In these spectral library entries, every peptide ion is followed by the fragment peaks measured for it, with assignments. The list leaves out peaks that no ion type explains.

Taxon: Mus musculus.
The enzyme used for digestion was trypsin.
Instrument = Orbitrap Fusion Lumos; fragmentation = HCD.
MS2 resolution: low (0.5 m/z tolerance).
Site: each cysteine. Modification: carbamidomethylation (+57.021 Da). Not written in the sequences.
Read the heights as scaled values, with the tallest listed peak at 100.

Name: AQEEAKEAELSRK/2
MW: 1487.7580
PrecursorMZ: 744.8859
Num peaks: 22
183.10 39 b2-NH3
200.11 84 b2
301.06 21 a3
303.28 14 y2
312.07 18 b3-NH3
329.21 44 b3
458.12 43 b4
503.20 32 y4
511.14 18 b5-H2O
516.31 70 y9²⁺
529.25 41 b5
640.31 14 b6-NH3
645.39 74 y11²⁺
703.38 74 y6
709.46 28 y12²⁺
736.33 100 prec-H2O²⁺
786.29 35 b7
787.36 14 b7 13C
832.36 95 y7
833.43 61 y7 13C
960.48 44 y8
961.34 13 y8 13C
Confidence in the match: confident

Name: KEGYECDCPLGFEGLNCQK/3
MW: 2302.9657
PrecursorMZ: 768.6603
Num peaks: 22
120.12 28 imm(F)
129.14 39 y1-H2O
147.08 24 y1
275.14 11 y2
435.23 32 y3
441.59 21 b7²⁺
521.63 11 b8²⁺
532.14 15 y4-NH3
549.21 43 y4
550.12 13 y4 13C
570.33 17 b9²⁺
607.21 22 b5
662.26 27 y5
711.85 11 y12²⁺
719.29 100 y6
720.31 39 y6 13C
822.04 11 b14²⁺
831.30 16 y7-NH3
848.38 65 y7
882.29 24 b7
995.44 18 y8
1052.44 26 y9
Confidence in the match: confident

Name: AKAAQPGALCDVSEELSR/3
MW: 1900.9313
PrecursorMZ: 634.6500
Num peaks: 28
175.17 9 y1
183.07 10 b2-NH3
200.15 8 b2
262.12 8 y2
271.26 7 b3
342.13 7 b4
348.21 10 b8²⁺
375.20 16 y3
410.20 8 y7²⁺
453.25 13 b5-NH3
470.33 19 b5
504.28 21 y4
542.25 12 b11²⁺
616.23 16 y5-NH3
624.25 7 b7
668.27 9 y12²⁺
695.31 26 b8
696.25 9 b8 13C
702.29 6 y6-H2O
716.98 38 y13²⁺
720.27 100 y6
721.27 35 y6 13C
808.44 24 b9
809.45 13 b9 13C
819.38 25 y7
820.41 15 y7 13C
934.43 29 y8
935.40 14 y8 13C
Confidence in the match: confident

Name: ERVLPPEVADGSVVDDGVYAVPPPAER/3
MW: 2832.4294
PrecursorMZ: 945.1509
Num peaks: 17
175.16 6 y1
285.21 9 y5²⁺
472.25 8 y4
498.35 36 b4
499.34 8 b4 13C
569.32 12 y5
666.32 100 y6
667.37 23 y6 13C
765.38 16 y7
821.24 8 b7
836.50 16 y8
837.51 7 y8 13C
840.38 8 b16²⁺
859.53 12 b17-H2O²⁺
868.42 20 b17²⁺
917.86 15 b18²⁺
999.63 19 y9 or b19²⁺
Confidence in the match: confident